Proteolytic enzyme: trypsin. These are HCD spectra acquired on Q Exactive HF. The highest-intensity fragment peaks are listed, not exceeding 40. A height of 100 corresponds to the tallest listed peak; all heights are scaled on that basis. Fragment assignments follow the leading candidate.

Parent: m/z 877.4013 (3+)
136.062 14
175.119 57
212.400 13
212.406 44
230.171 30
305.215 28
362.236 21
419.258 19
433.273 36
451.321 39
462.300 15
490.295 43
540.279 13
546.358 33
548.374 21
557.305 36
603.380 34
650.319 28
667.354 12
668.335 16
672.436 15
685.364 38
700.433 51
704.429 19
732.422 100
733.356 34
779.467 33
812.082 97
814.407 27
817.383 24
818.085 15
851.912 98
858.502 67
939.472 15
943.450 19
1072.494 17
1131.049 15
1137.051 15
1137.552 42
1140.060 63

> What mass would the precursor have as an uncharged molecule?
Applying (m/z − 1.00728) × 3 yields 2629.182 Da.

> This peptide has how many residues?
21 residues in total.

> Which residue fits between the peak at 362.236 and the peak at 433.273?
The residue matching the gap of 71.037 is alanine (A), residue mass 71.037.

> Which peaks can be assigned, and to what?
175.119 = y1; 557.305 = y5; 685.364 = y6; 814.407 = y7; 943.450 = y8; 1072.494 = y9; 650.319 = y11^2+; 362.236 = b1; 433.273 = b2; 546.358 = b3; 603.380 = b4; 732.422 = b5; 540.279 = y5-17; 667.354 = y6-18; 668.335 = y6-17; 733.356 = y13-98^2+; 704.429 = a5; 305.215 = whole tag

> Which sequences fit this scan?
  [+304.2071]-GALGEPS[+79.9663]APS[+79.9663]AREEEQPVGER, probability 0.99

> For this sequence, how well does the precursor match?
Calculated m/z: 877.3988; error: +2.8 ppm.

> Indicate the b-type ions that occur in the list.
b1, b2, b3, b4 and b5.

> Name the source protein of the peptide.
Centriole, cilia and spindle-associated protein (Ccsap, Q8QZT2), residues 70 to 90.